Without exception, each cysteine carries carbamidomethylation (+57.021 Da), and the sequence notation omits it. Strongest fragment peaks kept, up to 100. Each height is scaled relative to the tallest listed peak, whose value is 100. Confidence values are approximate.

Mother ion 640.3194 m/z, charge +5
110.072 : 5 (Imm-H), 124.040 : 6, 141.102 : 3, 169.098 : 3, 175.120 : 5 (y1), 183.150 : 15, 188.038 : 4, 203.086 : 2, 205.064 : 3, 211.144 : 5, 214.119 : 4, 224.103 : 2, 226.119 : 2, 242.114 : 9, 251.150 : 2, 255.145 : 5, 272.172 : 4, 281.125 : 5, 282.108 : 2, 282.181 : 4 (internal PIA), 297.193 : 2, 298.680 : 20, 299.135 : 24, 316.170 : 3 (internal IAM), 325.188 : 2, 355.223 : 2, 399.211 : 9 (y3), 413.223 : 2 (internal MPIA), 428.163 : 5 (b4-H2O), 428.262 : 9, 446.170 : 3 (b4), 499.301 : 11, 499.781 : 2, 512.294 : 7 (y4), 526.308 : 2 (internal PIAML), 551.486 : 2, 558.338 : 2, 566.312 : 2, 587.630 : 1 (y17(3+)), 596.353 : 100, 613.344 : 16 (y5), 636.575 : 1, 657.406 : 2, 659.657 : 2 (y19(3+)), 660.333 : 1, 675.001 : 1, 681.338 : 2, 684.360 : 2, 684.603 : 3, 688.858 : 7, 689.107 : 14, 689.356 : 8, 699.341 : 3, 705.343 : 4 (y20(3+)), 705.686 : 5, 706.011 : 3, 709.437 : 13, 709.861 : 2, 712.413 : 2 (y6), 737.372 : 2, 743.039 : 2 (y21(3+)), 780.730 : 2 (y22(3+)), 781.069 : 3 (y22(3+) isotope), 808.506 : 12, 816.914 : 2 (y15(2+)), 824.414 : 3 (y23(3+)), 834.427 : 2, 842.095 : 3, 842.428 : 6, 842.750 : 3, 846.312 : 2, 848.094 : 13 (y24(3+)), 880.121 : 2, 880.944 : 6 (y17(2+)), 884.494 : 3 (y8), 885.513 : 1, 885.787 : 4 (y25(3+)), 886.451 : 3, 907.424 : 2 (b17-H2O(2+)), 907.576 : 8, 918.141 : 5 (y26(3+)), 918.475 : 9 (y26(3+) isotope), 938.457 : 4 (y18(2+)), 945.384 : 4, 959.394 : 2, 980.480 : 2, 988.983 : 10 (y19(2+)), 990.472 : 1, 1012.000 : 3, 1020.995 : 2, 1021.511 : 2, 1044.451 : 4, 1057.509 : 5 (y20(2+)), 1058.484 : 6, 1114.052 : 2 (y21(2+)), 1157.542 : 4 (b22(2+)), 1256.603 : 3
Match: [Carbamyl]-N[Deamidated]VGMPIAMLLHTDGAHERPGGDATVTISHR - near certain, 99%
Modified residues: carbamylation on the N-terminus and deamidation on N1 | Calculated mass: 3196.5506 Da | Backbone bonds with an ion: 17 of 29 | From protein: Bifunctional methylenetetrahydrofolate dehydrogenase/cyclohydrolase, mitochondrial (MTHFD2, P13995) | Species: Homo sapiens | Measured neutral mass: 3196.561 Da

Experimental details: Organism: Homo sapiens. Protein digestion was performed with trypsin. MS2 fragmentation method: HCD.